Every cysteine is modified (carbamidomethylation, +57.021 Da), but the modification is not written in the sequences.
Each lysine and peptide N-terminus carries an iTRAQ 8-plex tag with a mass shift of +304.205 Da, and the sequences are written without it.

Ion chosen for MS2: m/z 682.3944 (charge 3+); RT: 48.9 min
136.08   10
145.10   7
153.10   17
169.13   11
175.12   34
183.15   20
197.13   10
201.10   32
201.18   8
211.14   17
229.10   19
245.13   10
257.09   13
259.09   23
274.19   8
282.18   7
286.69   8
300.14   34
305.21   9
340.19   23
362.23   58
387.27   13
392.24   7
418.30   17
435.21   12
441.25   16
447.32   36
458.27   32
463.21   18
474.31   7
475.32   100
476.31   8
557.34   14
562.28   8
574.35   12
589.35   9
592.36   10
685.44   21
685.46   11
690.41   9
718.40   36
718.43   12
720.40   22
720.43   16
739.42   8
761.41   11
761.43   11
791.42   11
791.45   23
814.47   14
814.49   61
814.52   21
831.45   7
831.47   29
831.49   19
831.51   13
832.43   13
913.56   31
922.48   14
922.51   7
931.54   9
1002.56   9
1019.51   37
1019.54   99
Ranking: {"GIPIEVIPMAYVPVSR": "99%"}
Precursor mass error: -4.1 ppm
Matched intensity: 59%
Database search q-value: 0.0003
Neutral mass: 2044.161 Da
Order not fixed by the main ion series: P3-I4, P13-S15
Labelled peaks:
ion	m/z
Imm-Y	136.08
int VP-CO	169.13
y_1	175.12
int IP-CO	183.15
int VP	197.13
int PM-CO	201.10
int IP	211.14
int PM	229.10
y_2-NH3	245.13
int PMA	300.14
tag ion	305.21
int PIE	340.19
b_1	362.23
y_4-NH3	441.25
a_2	447.32
y_4	458.27
b_2	475.32
y_5	557.34
b_4	685.46
y_6	720.40
y_7	791.45
b_5	814.49
b_6	913.56
y_8	922.48
y_9	1019.54

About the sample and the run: Sample: Felis catus. Sample conditions: time: 7 days post-infection. The protease used was trypsin. Spectra were acquired on TripleTOF 5600.